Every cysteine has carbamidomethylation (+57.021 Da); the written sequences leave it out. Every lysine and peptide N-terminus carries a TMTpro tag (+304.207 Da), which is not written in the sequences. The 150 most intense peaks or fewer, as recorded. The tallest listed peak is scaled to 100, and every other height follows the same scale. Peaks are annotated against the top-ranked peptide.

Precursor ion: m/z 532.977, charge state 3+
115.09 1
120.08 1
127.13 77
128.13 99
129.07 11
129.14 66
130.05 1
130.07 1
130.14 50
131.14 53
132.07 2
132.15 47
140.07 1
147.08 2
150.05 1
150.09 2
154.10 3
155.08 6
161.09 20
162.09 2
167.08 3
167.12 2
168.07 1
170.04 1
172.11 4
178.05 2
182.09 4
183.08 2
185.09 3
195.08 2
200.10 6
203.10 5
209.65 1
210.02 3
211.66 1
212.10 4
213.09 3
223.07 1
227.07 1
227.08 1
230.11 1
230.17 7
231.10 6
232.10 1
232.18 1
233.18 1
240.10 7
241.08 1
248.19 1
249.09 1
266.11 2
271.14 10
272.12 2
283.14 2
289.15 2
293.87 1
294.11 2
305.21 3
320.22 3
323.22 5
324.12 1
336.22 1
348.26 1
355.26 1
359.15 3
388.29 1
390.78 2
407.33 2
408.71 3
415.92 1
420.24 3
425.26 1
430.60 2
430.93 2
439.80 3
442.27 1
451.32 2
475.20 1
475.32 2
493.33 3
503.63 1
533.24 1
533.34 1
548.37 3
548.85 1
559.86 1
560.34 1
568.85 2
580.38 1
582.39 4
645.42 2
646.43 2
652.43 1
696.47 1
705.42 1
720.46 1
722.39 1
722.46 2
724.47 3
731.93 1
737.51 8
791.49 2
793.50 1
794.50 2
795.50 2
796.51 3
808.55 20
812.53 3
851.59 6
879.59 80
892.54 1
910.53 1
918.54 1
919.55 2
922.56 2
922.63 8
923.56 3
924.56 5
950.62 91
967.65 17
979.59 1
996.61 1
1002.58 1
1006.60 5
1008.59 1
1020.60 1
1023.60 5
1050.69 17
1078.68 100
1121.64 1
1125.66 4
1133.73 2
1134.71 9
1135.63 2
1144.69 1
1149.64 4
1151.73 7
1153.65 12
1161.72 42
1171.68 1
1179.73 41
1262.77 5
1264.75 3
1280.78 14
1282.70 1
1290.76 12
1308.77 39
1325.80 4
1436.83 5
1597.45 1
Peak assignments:
* 161.09 = y2 +AA
* 289.15 = y3 +Q
* 737.51 = b1 +K
* 808.55 = b2 +A
* 879.59 = b3 +A
* 950.62 = b4 +A
* 1078.68 = b5 +Q
* 1179.73 = b6 +T
* 1308.77 = b7 +E
* 1436.83 = b8 +Q
* 271.14 = y3-H2O
* 272.12 = y3-NH3
* 1161.72 = b6-H2O
* 1290.76 = b7-H2O
* 851.59 = a3
* 922.63 = a4
* 1050.69 = a5
* 1151.73 = a6
* 1280.78 = a7
* 172.11 = internal AQ-CO
* 200.10 = internal AQ
* 203.10 = internal TE-CO
* 212.10 = internal QT-H2O
* 213.09 = internal TE-H2O
* 230.11 = internal QT
* 231.10 = internal TE
* 359.15 = internal QTE
* 305.21 = cleaved tag
* 127.13 = reporter ion
* 128.13 = reporter ion
* 129.14 = reporter ion
* 130.14 = reporter ion
* 131.14 = reporter ion
* 132.15 = reporter ion
* 162.09 = y2 M+1
* 232.10 = internal TE M+1
Suggested sequence: KAAAQTEQAA (confidence 99%)
Calculated mass: 1595.9128 Da
Share of listed intensity explained: 78%
Residues the ladder does not order: none

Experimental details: Protease used: trypsin. MS/MS acquired on Orbitrap Exploris 480. These are deconvoluted peaks, so an ion of higher charge, the precursor included, can appear at its 1+ m/z.